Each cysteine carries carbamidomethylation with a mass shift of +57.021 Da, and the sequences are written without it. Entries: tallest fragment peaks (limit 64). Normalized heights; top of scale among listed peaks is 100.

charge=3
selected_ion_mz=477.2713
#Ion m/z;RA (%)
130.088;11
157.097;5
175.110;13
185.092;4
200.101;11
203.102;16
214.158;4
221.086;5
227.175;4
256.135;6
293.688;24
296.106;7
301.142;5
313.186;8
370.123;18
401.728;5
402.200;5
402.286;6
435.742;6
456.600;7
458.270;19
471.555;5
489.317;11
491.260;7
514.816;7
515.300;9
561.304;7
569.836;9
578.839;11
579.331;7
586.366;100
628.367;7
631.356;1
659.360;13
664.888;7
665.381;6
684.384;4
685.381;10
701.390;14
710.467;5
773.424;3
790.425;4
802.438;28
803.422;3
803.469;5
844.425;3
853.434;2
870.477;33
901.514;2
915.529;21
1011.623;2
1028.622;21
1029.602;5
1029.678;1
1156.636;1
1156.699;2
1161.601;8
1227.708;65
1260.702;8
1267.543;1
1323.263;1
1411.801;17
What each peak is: y1-NH3 at 130.088, a2 at 175.110, b2-H2O at 185.092, b2 at 203.102, int LL at 227.175, y5++ at 293.688, int AQL at 313.186, y7++ at 401.728, b4 at 402.200, y3 at 402.286, y8++ at 458.270, y4 at 489.317, y9++ at 514.816, y10-H2O++ at 569.836, y10++ at 578.839, y5 at 586.366, b6 at 628.367, y12++ at 664.888, y6 at 701.390, y7 at 802.438, b8 at 844.425, y8 at 915.529, y9 at 1028.622, y11 at 1227.708
Top candidate: TTAQLLTDPSVRK, probability 99%
Molecular formula: C61H108N18O21 | Mass error: -1.1 ppm | Explained intensity: 63% | Bonds covered: 10 of 12 | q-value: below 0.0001 | Neutral mass: 1428.792 Da

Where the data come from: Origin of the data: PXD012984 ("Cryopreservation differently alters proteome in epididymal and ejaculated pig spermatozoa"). Sample source (organism): Sus scrofa domesticus. The sample: material: spermatozoa. The protein sample was treated with trypsin for digestion. Recorded on TripleTOF 5600.